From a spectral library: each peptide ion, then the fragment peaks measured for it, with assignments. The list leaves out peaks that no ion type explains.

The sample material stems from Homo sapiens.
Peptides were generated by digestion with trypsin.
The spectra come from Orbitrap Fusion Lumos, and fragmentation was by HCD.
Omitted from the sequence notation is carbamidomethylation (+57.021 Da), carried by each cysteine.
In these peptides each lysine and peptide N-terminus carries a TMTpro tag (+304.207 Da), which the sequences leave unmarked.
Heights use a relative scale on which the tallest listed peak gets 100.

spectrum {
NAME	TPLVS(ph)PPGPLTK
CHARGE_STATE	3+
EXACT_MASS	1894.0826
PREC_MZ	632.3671
# mass,abundance,ion
155.081,6.3,int. PG
183.149,19.6,int. PL-CO
211.144,8.1,int. PL
252.134,5.7,int. PPG
305.214,23.3,cleaved tag
372.750,6.2,y(4)-H2O++
378.267,5.6,a(1)
406.262,87.1,b(1)
451.320,49.7,y(1)
507.319,9.1,y(7)++
552.367,59.9,y(2)
588.404,29.2,a(3)
616.398,100.0,b(3)
665.451,10.1,y(3)
762.504,29.1,y(4)
784.488,13.6,b(5)-H3PO4
819.525,20.4,y(5)
916.577,41.0,y(6)
}
Assignment confidence: 99%

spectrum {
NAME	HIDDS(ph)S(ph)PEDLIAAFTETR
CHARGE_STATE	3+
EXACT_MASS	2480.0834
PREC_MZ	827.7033
# mass,abundance,ion
110.071,26.8,Imm-H
120.081,80.6,Imm-F
175.119,39.8,y(1)
199.108,25.1,int. PE-CO
213.087,24.0,int. TE-H2O
227.103,29.4,int. PE
231.098,18.1,int. TE
276.167,38.1,y(2)
305.214,69.9,cleaved tag
342.129,30.3,int. PED
393.209,48.5,b(4)++
442.273,73.5,b(1)
555.357,20.7,b(2)
653.325,21.5,y(5)
670.384,25.9,b(3)
724.362,41.5,y(6)
785.411,48.8,b(4)
795.399,100.0,y(7)
908.483,44.3,y(8)
1136.593,21.9,y(10)
1137.597,22.1,y(10) 13C
}
Assignment confidence: 99%